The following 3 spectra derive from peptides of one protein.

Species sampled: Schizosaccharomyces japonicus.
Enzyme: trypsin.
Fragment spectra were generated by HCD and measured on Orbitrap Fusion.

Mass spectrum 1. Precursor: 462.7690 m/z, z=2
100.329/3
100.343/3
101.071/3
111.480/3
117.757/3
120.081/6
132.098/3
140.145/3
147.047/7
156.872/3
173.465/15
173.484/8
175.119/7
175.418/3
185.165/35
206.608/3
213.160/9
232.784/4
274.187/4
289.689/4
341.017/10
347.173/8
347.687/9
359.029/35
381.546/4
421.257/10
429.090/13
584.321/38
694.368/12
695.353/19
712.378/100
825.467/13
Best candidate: VIQYFVR, probability 99%
Ion assignments:
100.329/3 "?"
100.343/3 "?"
101.071/3 "immonium Q"
111.480/3 "?"
117.757/3 "?"
120.081/6 "immonium F"
132.098/3 "?"
140.145/3 "?"
147.047/7 "?"
156.872/3 "?"
173.465/15 "?"
173.484/8 "?"
175.119/7 "y_1"
175.418/3 "?"
185.165/35 "a_2"
206.608/3 "?"
213.160/9 "b_2"
232.784/4 "?"
274.187/4 "y_2"
289.689/4 "?"
341.017/10 "?"
347.173/8 "?"
347.687/9 "?"
359.029/35 "?"
381.546/4 "?"
421.257/10 "y_3"
429.090/13 "?"
584.321/38 "y_4"
694.368/12 "?"
695.353/19 "y_5-NH3"
712.378/100 "y_5"
825.467/13 "y_6"

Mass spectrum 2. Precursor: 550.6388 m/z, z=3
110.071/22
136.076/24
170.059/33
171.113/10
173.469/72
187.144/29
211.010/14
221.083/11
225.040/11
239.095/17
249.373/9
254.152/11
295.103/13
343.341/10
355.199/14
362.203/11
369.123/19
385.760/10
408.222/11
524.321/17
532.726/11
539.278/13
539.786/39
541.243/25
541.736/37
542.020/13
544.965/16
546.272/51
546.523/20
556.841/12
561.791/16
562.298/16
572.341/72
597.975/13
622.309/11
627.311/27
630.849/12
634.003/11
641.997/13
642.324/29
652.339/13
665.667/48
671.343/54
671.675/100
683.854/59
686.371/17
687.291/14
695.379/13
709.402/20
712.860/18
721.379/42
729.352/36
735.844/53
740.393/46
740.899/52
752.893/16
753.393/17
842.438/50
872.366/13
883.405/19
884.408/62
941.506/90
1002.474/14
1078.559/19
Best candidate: REQLDSIVHPITNK, probability 99%
Ion assignments:
110.071/22 "immonium H"
136.076/24 "?"
170.059/33 "?"
171.113/10 "?"
173.469/72 "?"
187.144/29 "?"
211.010/14 "?"
221.083/11 "?"
225.040/11 "?"
239.095/17 "?"
249.373/9 "?"
254.152/11 "?"
295.103/13 "?"
343.341/10 "?"
355.199/14 "?"
362.203/11 "y_3"
369.123/19 "?"
385.760/10 "?"
408.222/11 "?"
524.321/17 "?"
532.726/11 "?"
539.278/13 "?"
539.786/39 "b_9^2"
541.243/25 "?"
541.736/37 "?"
542.020/13 "?"
544.965/16 "p-NH3^3"
546.272/51 "?"
546.523/20 "?"
556.841/12 "?"
561.791/16 "?"
562.298/16 "?"
572.341/72 "y_5"
597.975/13 "?"
622.309/11 "?"
627.311/27 "?"
630.849/12 "?"
634.003/11 "?"
641.997/13 "?"
642.324/29 "b_5"
652.339/13 "?"
665.667/48 "?"
671.343/54 "?"
671.675/100 "?"
683.854/59 "?"
686.371/17 "b_12-H2O^2"
687.291/14 "?"
695.379/13 "b_12^2"
709.402/20 "y_6"
712.860/18 "?"
721.379/42 "?"
729.352/36 "b_6"
735.844/53 "?"
740.393/46 "?"
740.899/52 "?"
752.893/16 "?"
753.393/17 "?"
842.438/50 "b_7"
872.366/13 "?"
883.405/19 "?"
884.408/62 "?"
941.506/90 "b_8"
1002.474/14 "?"
1078.559/19 "b_9"

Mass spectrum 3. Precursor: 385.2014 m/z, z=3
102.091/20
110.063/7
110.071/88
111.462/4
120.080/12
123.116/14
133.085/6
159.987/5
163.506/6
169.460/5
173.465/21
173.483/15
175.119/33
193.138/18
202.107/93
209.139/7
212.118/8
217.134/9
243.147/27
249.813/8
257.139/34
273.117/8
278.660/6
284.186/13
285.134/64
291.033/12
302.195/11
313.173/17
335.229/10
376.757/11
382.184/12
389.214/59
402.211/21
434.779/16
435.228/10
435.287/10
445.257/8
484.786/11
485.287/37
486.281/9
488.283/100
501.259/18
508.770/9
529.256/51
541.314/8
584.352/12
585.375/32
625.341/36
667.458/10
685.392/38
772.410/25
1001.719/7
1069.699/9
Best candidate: HFPFHVVDR, probability 99%
Ion assignments:
102.091/20 "?"
110.063/7 "?"
110.071/88 "immonium H"
111.462/4 "?"
120.080/12 "immonium F"
123.116/14 "?"
133.085/6 "?"
159.987/5 "?"
163.506/6 "?"
169.460/5 "?"
173.465/21 "?"
173.483/15 "?"
175.119/33 "y_1"
193.138/18 "?"
202.107/93 "?"
209.139/7 "?"
212.118/8 "?"
217.134/9 "?"
243.147/27 "?"
249.813/8 "?"
257.139/34 "a_2"
273.117/8 "y_2-NH3"
278.660/6 "?"
284.186/13 "?"
285.134/64 "b_2"
291.033/12 "?"
302.195/11 "?"
313.173/17 "y_5^2"
335.229/10 "?"
376.757/11 "?"
382.184/12 "b_3"
389.214/59 "y_3"
402.211/21 "?"
434.779/16 "?"
435.228/10 "?"
435.287/10 "?"
445.257/8 "?"
484.786/11 "?"
485.287/37 "?"
486.281/9 "?"
488.283/100 "y_4"
501.259/18 "a_4"
508.770/9 "y_8^2"
529.256/51 "b_4"
541.314/8 "?"
584.352/12 "?"
585.375/32 "?"
625.341/36 "y_5"
667.458/10 "?"
685.392/38 "?"
772.410/25 "y_6"
1001.719/7 "?"
1069.699/9 "?"

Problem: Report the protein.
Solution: Endoplasmic reticulum chaperone BIP (bip1, B6JWL3).

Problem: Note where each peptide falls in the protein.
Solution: HFPFHVVDR (120-128), VIQYFVR (267-273), REQLDSIVHPITNK (627-640).

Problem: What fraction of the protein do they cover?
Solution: They cover 30 of 661 residues (5%).